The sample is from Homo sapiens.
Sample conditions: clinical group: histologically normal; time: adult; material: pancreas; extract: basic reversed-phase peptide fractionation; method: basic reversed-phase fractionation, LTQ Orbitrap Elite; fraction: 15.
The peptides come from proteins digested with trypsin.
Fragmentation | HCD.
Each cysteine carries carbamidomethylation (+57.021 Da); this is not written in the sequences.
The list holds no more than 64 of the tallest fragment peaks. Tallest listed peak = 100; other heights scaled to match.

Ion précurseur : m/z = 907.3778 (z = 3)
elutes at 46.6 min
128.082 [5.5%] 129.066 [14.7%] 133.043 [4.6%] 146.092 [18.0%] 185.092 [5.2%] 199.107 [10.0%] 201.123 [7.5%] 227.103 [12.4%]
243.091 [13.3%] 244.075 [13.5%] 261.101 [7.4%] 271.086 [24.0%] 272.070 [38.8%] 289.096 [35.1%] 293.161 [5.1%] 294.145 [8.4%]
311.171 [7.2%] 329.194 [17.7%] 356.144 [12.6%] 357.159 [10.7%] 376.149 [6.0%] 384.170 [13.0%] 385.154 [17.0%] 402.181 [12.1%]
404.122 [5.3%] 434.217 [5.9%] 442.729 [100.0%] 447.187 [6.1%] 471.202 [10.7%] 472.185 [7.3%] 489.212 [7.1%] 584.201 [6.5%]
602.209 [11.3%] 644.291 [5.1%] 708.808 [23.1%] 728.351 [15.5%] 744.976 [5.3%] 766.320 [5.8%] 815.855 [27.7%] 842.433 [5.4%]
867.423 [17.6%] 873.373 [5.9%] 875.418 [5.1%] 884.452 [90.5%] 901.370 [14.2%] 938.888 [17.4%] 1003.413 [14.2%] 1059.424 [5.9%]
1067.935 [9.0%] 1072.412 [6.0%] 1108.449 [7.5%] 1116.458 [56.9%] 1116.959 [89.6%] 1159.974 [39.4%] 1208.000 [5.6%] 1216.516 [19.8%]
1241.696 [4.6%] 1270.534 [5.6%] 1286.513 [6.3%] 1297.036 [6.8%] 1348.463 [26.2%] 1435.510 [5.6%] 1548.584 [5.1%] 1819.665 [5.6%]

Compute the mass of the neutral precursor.
It is 2719.112 Da, since (m/z − 1.00728) × 3 gives that value.

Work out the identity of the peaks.
* 133.043 = immonium C(cam)
* 185.092 = internal SP
* 199.107 = internal PE-CO
* 201.123 = internal LS
* 227.103 = internal PE
* 261.101 = a2
* 271.086 = b2-H2O
* 272.070 = b2-NH3
* 289.096 = b2
* 329.194 = y3
* 356.144 = internal PEE
* 384.170 = b3-H2O
* 385.154 = b3-NH3
* 402.181 = b3
* 404.122 = internal CQD
* 434.217 = y8-NH3 2+
* 442.729 = y8 2+
* 471.202 = b4-H2O
* 472.185 = b4-NH3
* 489.212 = b4
* 602.209 = internal PEEMD
* 644.291 = y11 2+
* 708.808 = y12 2+
* 766.320 = y13 2+
* 815.855 = y14 2+
* 867.423 = y8-NH3
* 873.373 = y15 2+
* 884.452 = y8
* 901.370 = precursor-H2O 3+
* 938.888 = y16 2+
* 1003.413 = y17 2+
* 1059.424 = y18-NH3 2+
* 1067.935 = y18 2+
* 1072.412 = b9-H2O
* 1116.458 = y19 2+
* 1116.959 = y19 2+ iso1
* 1159.974 = y20 2+
* 1208.000 = y21-NH3 2+
* 1216.516 = y21 2+
* 1270.534 = y11-NH3
* 1286.513 = b11-H2O

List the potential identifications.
{"QCLSPEEMDVDECQDPAACRPGR": "99%"}

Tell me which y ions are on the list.
y3, y8, y11, y12, y13, y14, y15, y16, y17, y18, y19, y20 and y21.